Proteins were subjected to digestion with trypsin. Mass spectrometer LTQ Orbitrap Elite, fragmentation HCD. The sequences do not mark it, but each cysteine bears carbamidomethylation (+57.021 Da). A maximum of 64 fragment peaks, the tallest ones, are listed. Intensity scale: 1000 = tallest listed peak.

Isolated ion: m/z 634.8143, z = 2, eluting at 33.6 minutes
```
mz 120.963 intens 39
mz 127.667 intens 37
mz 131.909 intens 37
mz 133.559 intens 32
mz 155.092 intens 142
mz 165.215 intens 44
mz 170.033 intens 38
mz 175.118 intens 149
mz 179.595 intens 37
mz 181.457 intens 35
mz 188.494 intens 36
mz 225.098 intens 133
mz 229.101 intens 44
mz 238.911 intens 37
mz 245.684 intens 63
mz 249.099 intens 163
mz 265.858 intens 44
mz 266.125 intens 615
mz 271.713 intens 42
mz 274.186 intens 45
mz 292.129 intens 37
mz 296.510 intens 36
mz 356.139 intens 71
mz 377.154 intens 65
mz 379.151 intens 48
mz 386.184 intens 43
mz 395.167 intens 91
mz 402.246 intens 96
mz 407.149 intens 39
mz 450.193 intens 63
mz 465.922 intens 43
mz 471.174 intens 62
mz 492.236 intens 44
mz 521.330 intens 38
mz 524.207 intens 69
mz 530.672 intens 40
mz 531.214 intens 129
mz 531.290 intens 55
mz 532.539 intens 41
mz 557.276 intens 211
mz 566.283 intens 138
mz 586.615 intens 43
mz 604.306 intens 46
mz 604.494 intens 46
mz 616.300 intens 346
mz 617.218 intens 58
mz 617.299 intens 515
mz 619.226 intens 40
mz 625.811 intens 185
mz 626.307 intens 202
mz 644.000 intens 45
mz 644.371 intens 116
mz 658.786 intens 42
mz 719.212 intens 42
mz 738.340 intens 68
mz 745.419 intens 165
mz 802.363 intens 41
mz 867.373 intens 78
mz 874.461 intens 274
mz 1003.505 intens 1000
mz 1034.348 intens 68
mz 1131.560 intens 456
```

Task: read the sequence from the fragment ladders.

The neutral mass calculated from the precursor m/z 634.8143 and charge 2+ is 1267.614 Da.

The y ions, taken from the C-terminus, build up from water plus a proton (19.018):
y1 175.118: +156.100 = R
y2 274.186: +99.068 = V
y3 402.246: +128.060 = Q
y4 531.290: +129.044 = E
y5 644.371: +113.081 = L/I
y6 745.419: +101.048 = T
y7 874.461: +129.042 = E
y8 1003.505: +129.044 = E
y9 1131.560: +128.055 = Q
Whole peptide (MH+) minus the last y ion: 137.06 = H

From a start of one proton (1.007), the b ions read from the N-terminal end:
b2 266.125: +265.118 = a gap that fits H + Q (order open)
b3 395.167: +129.042 = E
b4 524.207: +129.040 = E
b6 738.340: +214.133 = a gap that fits L/I + T (order open)
b7 867.373: +129.033 = E
End of the b ladder to MH+ - H2O: 383.24 = a gap, left open

HQEETLEQVR is the matched peptide, and its calculated mass is 1267.616 Da. These steps cannot tell L from I.

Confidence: 0.99
Peaks accounted for:
y1+	175.12
b2-NH3+	249.10
b2+	266.13
y2+	274.19
b3-H2O+	377.15
b3+	395.17
y3+	402.25
b4+	524.21
y4+	531.29
y9-H2O++	557.28
y9++	566.28
p-H2O++	625.81
p-NH3++	626.31
y5+	644.37
b6+	738.34
y6+	745.42
b7+	867.37
y7+	874.46
y8+	1003.51
y9+	1131.56